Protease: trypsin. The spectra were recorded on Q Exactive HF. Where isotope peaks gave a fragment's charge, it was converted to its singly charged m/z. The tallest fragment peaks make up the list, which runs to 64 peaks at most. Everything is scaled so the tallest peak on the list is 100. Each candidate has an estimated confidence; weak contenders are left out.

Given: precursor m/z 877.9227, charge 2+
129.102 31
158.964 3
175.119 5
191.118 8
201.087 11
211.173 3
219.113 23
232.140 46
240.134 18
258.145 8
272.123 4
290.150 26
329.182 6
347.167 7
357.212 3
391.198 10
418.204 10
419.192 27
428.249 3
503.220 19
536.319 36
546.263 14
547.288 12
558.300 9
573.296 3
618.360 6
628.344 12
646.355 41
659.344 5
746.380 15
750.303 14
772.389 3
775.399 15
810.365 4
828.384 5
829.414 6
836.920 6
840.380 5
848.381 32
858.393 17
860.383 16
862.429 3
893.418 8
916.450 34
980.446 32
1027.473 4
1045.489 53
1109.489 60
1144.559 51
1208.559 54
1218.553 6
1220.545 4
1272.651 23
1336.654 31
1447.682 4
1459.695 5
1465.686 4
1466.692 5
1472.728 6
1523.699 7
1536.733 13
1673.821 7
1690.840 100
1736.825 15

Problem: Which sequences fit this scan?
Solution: FAAEKVESM(ox)SIQADGR (confidence 0.99)

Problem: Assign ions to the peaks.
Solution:
1109.489,y10
1208.559,y11
1045.489,y10-CH4SO
1144.559,y11-CH4SO
232.140,y2
646.355,b6
916.450,y9-CH4SO
980.446,y9
1336.654,y12
419.192,b4
290.150,b3
219.113,b2
1272.651,y12-CH4SO
240.134,internal EK-H2O
746.380,y7
775.399,b7
546.263,y5
1536.733,y14
547.288,b5
628.344,b6-H2O
201.087,internal AE
391.198,a4
418.204,y4
893.418,y8
191.118,a2
258.145,internal EK
347.167,y3
1523.699,b14
1472.728,y14-CH4SO
829.414,y8-CH4SO
618.360,a6
329.182,internal AEK
175.119,y1
659.344,y6
1466.692,y13 isotope
1465.686,y13
1447.682,y13-H2O
272.123,internal AAE
862.429,b8
357.212,internal EKV
428.249,internal AEKV

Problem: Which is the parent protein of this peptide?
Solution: Uncharacterized protein (NCAV_1447, A0A2K5ASJ2), residues 65 to 80.

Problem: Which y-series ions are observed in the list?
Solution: y1, y2, y3, y4, y5, y6, y7, y8, y9, y10, y11, y12, y13 and y14.